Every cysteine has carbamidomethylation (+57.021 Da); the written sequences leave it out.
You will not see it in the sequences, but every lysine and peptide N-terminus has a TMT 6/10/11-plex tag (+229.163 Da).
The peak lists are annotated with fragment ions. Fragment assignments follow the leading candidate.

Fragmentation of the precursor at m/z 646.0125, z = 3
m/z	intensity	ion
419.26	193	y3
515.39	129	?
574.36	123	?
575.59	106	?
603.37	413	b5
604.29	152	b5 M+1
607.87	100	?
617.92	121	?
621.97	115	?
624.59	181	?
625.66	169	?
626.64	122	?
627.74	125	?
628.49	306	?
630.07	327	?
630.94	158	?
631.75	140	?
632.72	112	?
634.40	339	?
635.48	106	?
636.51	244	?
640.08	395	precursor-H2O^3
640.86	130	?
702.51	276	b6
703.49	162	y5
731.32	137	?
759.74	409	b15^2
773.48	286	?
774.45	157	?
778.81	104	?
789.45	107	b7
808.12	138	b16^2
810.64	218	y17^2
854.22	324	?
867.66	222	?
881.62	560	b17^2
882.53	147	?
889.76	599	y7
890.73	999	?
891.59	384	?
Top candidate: SGASAVSGGSGVSQRPFR
How sure: near certain, 99%
Modifications: only the fixed ones
Elemental formula: C78[13C]4H135N26[15N]O27
Error: +1.6 ppm
Bonds covered: 9 of 17
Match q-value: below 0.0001
Source protein: RNA polymerase II elongation factor ELL (ELL, P55199)
Position in protein: 191-208
Precursor neutral mass: 1935.016 Da

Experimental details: Sample species: Homo sapiens. Protease used: trypsin. The instrument was Orbitrap Fusion, and the fragmentation method was CID. Expect fragment mass errors of up to 0.5 m/z.